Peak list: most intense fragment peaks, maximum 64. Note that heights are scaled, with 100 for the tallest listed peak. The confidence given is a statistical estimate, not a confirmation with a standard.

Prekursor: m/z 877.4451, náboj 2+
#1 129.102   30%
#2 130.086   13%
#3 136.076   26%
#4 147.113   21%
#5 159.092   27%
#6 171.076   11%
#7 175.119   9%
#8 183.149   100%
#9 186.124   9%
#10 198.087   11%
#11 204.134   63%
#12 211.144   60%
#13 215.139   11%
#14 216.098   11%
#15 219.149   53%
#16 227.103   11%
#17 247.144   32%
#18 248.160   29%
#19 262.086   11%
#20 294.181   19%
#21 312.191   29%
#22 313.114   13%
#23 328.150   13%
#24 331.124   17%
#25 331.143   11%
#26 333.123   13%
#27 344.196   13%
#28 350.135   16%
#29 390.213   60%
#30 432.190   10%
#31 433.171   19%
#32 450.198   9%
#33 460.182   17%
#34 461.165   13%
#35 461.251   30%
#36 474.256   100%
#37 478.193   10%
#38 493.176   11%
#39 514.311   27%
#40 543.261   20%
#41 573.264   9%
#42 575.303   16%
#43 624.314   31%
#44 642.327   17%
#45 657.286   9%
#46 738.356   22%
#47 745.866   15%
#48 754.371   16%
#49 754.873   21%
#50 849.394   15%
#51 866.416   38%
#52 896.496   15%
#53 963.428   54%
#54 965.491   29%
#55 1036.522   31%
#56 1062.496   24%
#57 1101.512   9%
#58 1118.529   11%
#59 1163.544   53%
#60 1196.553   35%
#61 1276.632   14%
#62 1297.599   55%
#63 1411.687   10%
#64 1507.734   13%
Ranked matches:
1) VFPLTC[+57.0215]AVQNYAWGK (very likely)
Modifications: carbamidomethylation on C6; Elemental formula: C82H120N20O21S; Calculated mass: 1752.8658 Da; Bond coverage: 13 of 14; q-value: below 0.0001; From protein: Mannose-6-phosphate isomerase (mpi, A0A8C4DFI7); Taxon: Dicentrarchus labrax; Precursor neutral mass: 1752.876 Da; Stretches of unproven order: V1-F2
Peak identities:
129.102: y1-H2O
130.086: y1-NH3
136.076: imm. Y
147.113: y1
159.092: imm. W
183.149: int. PL-CO
186.124: y2-H2O
204.134: y2
211.144: int. PL
215.139: int. LT
219.149: a2
247.144: b2
262.086: int. TC[+57.0215]
294.181: int. PLT-H2O
312.191: int. PLT
331.143: int. C[+57.0215]AV
333.123: int. TC[+57.0215]A
344.196: b3
390.213: y3
432.190: int. TC[+57.0215]AV
461.251: y4
543.261: int. PLTC[+57.0215]A
624.314: y5
642.327: int. PLTC[+57.0215]AV
738.356: y6
754.371: y13++
754.873: y13++ isotope
849.394: y7-NH3
866.416: y7
965.491: y8
1036.522: y9
1196.553: y10
1297.599: y11
1507.734: y13

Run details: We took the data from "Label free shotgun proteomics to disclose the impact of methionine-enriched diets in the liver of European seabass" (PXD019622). Biological source: Dicentrarchus labrax. Experimental condition: material: liver; time: 85 days of feeding. Proteins were cut into peptides with trypsin. MS used: Q Exactive.